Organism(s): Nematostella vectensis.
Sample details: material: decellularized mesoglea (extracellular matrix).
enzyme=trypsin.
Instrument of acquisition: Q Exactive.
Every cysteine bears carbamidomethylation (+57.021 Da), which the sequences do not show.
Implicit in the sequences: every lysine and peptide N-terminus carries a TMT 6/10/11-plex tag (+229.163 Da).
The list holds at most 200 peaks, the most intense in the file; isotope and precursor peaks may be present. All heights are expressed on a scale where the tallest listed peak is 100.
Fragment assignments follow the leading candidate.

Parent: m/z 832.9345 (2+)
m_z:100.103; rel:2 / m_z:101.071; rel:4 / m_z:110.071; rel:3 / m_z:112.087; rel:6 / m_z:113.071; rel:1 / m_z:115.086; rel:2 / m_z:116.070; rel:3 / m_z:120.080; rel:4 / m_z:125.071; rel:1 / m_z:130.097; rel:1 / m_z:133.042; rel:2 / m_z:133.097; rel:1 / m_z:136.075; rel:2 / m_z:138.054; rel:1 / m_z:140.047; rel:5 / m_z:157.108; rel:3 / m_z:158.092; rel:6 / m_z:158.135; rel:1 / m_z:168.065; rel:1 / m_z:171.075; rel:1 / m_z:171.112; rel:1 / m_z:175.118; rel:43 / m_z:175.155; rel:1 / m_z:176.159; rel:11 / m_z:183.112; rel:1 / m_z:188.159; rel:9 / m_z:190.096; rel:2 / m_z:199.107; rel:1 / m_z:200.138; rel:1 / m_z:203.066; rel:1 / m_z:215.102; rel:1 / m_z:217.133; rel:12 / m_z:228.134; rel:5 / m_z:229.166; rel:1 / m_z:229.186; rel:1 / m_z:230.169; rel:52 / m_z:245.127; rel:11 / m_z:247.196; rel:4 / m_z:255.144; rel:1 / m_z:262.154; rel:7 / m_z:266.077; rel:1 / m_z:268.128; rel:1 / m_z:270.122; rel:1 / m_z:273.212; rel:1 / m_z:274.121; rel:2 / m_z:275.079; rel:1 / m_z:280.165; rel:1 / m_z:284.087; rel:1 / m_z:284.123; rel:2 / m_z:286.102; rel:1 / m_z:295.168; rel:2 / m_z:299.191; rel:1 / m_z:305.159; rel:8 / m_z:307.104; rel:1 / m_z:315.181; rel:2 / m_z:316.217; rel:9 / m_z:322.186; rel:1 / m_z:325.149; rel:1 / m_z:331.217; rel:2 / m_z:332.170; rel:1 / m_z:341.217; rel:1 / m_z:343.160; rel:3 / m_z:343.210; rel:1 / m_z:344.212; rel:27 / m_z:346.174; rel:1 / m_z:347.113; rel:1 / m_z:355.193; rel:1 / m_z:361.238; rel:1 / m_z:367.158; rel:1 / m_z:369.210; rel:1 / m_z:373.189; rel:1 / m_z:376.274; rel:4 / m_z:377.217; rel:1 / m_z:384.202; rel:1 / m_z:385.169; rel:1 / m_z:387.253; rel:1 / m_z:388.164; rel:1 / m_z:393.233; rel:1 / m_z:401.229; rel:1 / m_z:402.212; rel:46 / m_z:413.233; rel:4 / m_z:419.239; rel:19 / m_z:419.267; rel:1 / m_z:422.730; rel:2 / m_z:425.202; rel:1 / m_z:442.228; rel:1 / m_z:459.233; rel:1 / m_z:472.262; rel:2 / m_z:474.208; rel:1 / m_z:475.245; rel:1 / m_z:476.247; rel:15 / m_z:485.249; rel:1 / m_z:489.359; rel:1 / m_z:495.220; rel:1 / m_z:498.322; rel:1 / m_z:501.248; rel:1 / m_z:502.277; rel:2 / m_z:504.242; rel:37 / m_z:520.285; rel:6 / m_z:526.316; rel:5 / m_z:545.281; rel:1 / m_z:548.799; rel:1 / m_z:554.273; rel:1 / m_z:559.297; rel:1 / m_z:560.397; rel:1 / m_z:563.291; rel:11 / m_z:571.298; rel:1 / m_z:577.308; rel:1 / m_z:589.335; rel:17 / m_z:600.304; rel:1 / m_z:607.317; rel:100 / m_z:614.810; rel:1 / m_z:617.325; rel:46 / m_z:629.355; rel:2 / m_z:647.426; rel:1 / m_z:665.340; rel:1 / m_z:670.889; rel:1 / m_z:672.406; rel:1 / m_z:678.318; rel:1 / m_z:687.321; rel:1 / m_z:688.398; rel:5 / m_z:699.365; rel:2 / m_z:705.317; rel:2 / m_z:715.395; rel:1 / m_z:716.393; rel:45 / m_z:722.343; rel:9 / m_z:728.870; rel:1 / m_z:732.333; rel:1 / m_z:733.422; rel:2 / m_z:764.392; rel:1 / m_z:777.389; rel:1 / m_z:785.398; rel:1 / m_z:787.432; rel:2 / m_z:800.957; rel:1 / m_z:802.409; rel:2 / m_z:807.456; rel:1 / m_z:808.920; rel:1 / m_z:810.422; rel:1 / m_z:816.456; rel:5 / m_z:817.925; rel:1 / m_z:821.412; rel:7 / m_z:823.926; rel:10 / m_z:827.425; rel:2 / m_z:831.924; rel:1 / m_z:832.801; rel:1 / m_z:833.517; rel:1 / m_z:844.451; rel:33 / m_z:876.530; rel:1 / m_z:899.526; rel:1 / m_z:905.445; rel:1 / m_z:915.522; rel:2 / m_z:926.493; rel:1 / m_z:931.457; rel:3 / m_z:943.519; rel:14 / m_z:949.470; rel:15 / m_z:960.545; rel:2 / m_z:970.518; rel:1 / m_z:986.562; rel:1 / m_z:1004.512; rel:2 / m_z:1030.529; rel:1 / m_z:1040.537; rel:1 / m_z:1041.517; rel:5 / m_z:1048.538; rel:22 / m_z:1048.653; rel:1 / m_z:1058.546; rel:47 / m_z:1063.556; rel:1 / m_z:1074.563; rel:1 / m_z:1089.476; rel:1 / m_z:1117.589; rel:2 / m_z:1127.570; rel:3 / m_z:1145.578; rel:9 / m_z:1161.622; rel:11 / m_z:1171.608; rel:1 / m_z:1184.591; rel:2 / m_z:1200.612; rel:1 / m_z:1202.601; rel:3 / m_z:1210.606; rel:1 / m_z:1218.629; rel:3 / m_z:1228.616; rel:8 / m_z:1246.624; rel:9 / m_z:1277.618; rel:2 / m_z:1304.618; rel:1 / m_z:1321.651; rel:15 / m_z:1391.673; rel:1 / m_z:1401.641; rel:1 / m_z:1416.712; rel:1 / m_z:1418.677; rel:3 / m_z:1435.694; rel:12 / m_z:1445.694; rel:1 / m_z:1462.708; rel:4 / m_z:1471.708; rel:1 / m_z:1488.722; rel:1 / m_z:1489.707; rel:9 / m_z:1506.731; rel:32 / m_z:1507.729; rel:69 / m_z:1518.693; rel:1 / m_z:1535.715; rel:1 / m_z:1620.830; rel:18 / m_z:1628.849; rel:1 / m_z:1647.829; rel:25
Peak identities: 175.12 y1+, 322.19 y2+, 419.24 y3+, 520.29 y4+, 607.32 y5+, 722.34 y6+, 821.41 y7+, 949.47 y8+, 1048.54 y9+, 1161.62 y10+, 1321.65 y11+, 344.21 b1+, 504.24 b2+, 617.33 b3+, 716.39 b4+, 844.45 b5+, 943.52 b6+, 1058.55 b7+, 1145.58 b8+, 1246.62 b9+, 157.11 y1-H2O+, 158.09 y1-NH3+, 305.16 y2-NH3+, 401.23 y3-H2O+, 402.21 y3-NH3+, 502.28 y4-H2O+, 705.32 y6-NH3+, 931.46 y8-H2O+, 1030.53 y9-H2O+, 1304.62 y11-NH3+, 600.30 b3-NH3+, 699.37 b4-NH3+, 827.43 b5-NH3+, 926.49 b6-NH3+, 1040.54 b7-H2O+, 1041.52 b7-NH3+, 1127.57 b8-H2O+, 1228.62 b9-H2O+, 316.22 a1+, 476.25 a2+, 589.34 a3+, 688.40 a4+, 816.46 a5+, 915.52 a6+, 1117.59 a8+, 1218.63 a9+, 823.93 prec-H2O++, 171.11 internal TP-CO, 199.11 internal TP, 200.14 internal VQ-CO, 203.07 internal DS, 215.10 internal VD, 217.13 internal PF-CO, 228.13 internal VQ, 245.13 internal PF, 274.12 internal CI, 341.22 internal IVQ, 343.16 internal QVD, 346.17 internal TPF, 373.19 internal CIV, 442.23 internal VQVD, 501.25 internal CIVQ, 101.07 immonium Q, 112.09 immonium R-NH3, 120.08 immonium F, 133.04 immonium C(cam), 230.17 cleaved tag
Proposed sequence: NCIVQVDSTPFR [firm, 99%]
PTMs: only the fixed ones; Formula: C69[13C]4H118N19[15N]O22S; Error: -0.6 ppm; Explained intensity: 68%; Backbone bonds with an ion: 11 of 11; Protein's organism: Nematostella vectensis